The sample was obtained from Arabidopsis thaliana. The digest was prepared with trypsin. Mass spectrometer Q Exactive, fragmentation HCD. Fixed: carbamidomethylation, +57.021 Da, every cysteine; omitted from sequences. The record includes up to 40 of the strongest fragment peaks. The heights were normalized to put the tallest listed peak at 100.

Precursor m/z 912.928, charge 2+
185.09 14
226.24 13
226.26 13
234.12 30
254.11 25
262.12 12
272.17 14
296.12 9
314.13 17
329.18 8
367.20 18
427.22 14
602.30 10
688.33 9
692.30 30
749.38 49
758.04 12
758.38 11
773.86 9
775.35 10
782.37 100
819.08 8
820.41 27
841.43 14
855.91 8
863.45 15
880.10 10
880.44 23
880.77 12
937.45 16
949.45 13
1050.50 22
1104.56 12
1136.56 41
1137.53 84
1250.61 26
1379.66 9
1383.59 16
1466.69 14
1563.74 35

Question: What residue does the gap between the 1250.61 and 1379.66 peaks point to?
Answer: Here the gap is 129.05, a match for glutamate (E) with its residue mass of 129.04.

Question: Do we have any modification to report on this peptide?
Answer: None to report.

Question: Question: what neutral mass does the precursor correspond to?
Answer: Subtract 1.00728 from the m/z and multiply the result by 2: 1823.841 Da.

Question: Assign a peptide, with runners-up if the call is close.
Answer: NFPSEISTEAFNQQGR 99%

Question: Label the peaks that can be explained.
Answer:
602.30 y5
820.41 y7
949.45 y8
1050.50 y9
1137.53 y10
1250.61 y11
1379.66 y12
1466.69 y13
1563.74 y14
782.37 y14++
855.91 y15++
262.12 b2
688.33 b6
773.86 y14-NH3++
234.12 a2
185.09 internal PS
296.12 internal PSE-H2O
314.13 internal PSE
427.22 internal PSEI

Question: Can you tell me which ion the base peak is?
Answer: Peak m/z 782.37 -> y14++: the last 14 residues (PSEISTEAFNQQGR), charge 2+.

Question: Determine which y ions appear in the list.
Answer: y5, y7, y8, y9, y10, y11, y12, y13, y14 and y15.